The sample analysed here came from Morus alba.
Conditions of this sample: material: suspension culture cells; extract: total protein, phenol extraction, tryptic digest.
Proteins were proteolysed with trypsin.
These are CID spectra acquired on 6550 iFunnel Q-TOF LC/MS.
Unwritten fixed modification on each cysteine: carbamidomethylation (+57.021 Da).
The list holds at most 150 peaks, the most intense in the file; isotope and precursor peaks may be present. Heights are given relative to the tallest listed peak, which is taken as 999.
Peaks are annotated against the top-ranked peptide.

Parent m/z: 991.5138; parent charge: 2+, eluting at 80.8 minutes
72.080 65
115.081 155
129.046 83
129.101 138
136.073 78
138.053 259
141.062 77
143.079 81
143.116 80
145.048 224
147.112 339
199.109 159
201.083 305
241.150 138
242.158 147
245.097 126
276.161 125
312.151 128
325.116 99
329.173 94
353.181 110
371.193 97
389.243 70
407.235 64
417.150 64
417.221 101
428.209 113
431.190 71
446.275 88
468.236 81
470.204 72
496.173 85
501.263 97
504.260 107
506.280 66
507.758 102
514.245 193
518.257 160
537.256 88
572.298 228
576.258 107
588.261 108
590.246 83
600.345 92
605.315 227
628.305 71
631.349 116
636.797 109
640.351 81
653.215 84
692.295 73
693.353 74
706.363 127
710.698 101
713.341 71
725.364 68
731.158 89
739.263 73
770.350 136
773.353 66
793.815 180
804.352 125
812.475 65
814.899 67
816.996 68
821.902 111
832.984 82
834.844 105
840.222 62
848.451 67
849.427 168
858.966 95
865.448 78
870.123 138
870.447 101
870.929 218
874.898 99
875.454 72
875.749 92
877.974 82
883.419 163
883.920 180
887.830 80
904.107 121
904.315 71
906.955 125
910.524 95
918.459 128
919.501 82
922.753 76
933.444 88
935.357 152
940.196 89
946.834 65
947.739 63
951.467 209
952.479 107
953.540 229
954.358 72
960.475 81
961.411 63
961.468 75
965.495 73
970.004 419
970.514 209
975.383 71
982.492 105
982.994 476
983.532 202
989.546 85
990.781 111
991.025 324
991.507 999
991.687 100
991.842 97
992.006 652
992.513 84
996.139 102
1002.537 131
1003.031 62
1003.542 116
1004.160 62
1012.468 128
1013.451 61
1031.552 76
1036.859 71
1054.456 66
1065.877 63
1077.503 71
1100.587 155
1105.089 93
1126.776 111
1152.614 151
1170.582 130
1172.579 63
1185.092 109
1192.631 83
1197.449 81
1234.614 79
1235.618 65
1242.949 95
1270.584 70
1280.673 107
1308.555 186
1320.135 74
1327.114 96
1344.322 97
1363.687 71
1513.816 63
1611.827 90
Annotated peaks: 147.112 is y1 +K | 276.161 is y2 +E | 389.243 is y3 +L | 504.260 is y4 +D | 605.315 is y5 +T | 706.363 is y6 +T | 951.467 is y9 +SSA | 1363.687 is y12 +QK(carb)L | 1611.827 is y14 +FT | 870.929 is y15++ +E | 371.193 is b4 | 518.257 is b5 +F | 918.459 is b8 +TQK(carb) | 1031.552 is b9 +L | 129.101 is y1-H2O | 933.444 is y9-H2O | 353.181 is b4-H2O | 507.758 is b9-NH3++ | 1100.587 is b10-H2O | 143.116 is a2 | 982.492 is precursor-H2O++ | 982.994 is precursor-NH3++ | 991.507 is precursor++ | 952.479 is y9 iso1 | 992.006 is precursor++ iso1 | 992.513 is precursor++ iso2
What it could be:
  GLAEFTQK(carb)LSSATTDLEK, probability 80%
Measured neutral mass: 1981.013 Da